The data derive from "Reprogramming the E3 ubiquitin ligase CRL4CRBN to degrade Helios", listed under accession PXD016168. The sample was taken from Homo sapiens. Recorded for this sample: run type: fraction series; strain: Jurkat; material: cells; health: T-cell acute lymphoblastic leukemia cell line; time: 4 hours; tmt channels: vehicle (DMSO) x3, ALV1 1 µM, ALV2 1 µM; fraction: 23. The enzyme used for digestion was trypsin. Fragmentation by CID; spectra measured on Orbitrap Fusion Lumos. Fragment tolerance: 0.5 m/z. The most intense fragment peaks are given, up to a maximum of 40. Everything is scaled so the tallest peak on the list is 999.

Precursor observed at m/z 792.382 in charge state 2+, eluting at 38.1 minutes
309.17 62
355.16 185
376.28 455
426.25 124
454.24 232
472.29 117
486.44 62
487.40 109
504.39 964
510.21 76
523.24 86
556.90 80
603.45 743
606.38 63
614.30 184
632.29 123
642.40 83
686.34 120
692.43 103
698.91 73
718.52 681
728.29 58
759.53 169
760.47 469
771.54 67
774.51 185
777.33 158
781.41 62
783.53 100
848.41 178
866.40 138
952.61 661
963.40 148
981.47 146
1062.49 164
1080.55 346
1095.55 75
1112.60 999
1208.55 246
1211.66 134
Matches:
1. EAGDVC(cam)YADVQK(tmt) - secure, 99%
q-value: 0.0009
Neutral mass: 1582.749 Da
Order not shown by the fragments: E1-A2, G3-D4, Y7-A8
Assigned peaks:
309.17 62 unassigned
355.16 185 b4-H2O
376.28 455 y1
426.25 124 unassigned
454.24 232 b5-H2O
472.29 117 b5
486.44 62 y2-H2O
487.40 109 y2-NH3
504.39 964 y2
510.21 76 unassigned
523.24 86 unassigned
556.90 80 y7++
603.45 743 y3
606.38 63 y8++
614.30 184 b6-H2O
632.29 123 b6
642.40 83 unassigned
686.34 120 unassigned
692.43 103 y10++
698.91 73 unassigned
718.52 681 y4
728.29 58 unassigned
759.53 169 unassigned
760.47 469 unassigned
771.54 67 y5-H2O
774.51 185 unassigned
777.33 158 b7-H2O
781.41 62 unassigned
783.53 100 p-H2O++
848.41 178 b8-H2O
866.40 138 b8
952.61 661 y6
963.40 148 b9-H2O
981.47 146 b9
1062.49 164 b10-H2O
1080.55 346 b10
1095.55 75 y7-NH3
1112.60 999 y7
1208.55 246 b11
1211.66 134 y8